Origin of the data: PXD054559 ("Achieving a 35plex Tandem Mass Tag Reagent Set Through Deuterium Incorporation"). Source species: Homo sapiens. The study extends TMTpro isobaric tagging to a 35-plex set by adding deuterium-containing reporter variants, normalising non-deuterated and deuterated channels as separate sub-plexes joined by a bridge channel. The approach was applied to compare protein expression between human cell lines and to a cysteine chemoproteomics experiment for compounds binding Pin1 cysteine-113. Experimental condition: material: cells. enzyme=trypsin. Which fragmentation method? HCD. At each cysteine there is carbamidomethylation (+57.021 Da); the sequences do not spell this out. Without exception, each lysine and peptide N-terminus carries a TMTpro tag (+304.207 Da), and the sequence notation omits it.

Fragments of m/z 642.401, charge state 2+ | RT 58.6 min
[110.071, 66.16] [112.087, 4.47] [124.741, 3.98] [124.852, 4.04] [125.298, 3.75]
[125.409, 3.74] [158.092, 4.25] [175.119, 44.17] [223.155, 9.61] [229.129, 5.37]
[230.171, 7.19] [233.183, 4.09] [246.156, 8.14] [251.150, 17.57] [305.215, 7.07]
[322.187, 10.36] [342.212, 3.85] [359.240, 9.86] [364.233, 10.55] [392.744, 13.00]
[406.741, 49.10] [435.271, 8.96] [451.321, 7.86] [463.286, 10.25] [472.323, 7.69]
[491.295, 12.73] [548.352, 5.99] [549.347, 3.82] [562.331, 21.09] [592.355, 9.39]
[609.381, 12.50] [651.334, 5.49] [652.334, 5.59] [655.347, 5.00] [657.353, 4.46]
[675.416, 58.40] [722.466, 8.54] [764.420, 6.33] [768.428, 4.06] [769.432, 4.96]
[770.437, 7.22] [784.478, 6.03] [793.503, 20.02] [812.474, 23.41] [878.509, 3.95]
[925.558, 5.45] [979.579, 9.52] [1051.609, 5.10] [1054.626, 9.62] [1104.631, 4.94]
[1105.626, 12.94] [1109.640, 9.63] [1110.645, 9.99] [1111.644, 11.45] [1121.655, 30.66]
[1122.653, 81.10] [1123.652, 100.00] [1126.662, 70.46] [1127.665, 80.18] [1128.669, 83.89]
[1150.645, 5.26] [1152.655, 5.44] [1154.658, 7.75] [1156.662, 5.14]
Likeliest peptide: WALHILAR (0.99)
Modified residues: only the fixed ones | Formula: C55[13C]7H99N15[15N]2O12 | Monoisotopic mass: 1282.7835 Da | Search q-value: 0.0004 | Observed mass: 1282.787 Da
Assigned peaks: 110.07: imm. H; 675.42: b3; 406.74: b4 2+; 175.12: y1; 812.47: b4; 562.33: b2; 793.50: y7; 491.30: b1; 609.38: y5; 364.23: int(LHI); 322.19: int(ALH); 463.29: b5 2+; 359.24: y3; 592.36: y5-NH3; 435.27: int(ALHI); 722.47: y6; 246.16: y2; 472.32: y4; 305.22: tag ion; 784.48: a4; 925.56: b5; 229.13: y2-NH3; 112.09: imm. R-NH3; 158.09: y1-NH3; 342.21: y3-NH3